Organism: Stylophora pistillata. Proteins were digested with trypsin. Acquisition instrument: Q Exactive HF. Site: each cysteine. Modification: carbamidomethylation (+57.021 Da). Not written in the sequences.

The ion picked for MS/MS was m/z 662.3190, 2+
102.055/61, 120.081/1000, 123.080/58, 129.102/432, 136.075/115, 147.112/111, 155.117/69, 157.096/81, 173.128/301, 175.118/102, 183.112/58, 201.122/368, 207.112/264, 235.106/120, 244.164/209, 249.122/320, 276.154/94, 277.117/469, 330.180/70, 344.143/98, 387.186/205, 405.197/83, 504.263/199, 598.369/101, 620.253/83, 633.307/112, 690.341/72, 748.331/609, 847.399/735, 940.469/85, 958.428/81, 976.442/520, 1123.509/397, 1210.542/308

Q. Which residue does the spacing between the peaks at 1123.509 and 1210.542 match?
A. Peak-to-peak difference 87.033; matches serine (S), residue mass 87.032.

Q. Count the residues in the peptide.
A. Length: 11 residues.

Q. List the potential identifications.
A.
1. LSFEVDEVEEK	near certain

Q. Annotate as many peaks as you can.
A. imm. F 120.081, y7 847.399, y6 748.331, y8 976.442, internal FE 277.117, y1-18 129.102, y9 1123.509, b2 201.122, internal FE-28 249.122, y10 1210.542, a2 173.128, internal SF-28 207.112, y3-18 387.186, y4 504.263, internal SF 235.106, y5 633.307, y1 147.112, internal EVD 344.143, y2 276.154, y3 405.197, y8-18 958.428, b3-18 330.180, imm. E 102.055, b2-18 183.112

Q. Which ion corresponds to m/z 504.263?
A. Peak m/z 504.263 -> y4: the last 4 residues (VEEK), charge 1+.

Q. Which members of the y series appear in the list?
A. y1, y2, y3, y4, y5, y6, y7, y8, y9 and y10.

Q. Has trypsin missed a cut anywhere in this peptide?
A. Missed cleavages: none.

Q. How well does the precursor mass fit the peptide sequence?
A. Theoretical m/z = 662.3194, thus error = -0.6 ppm.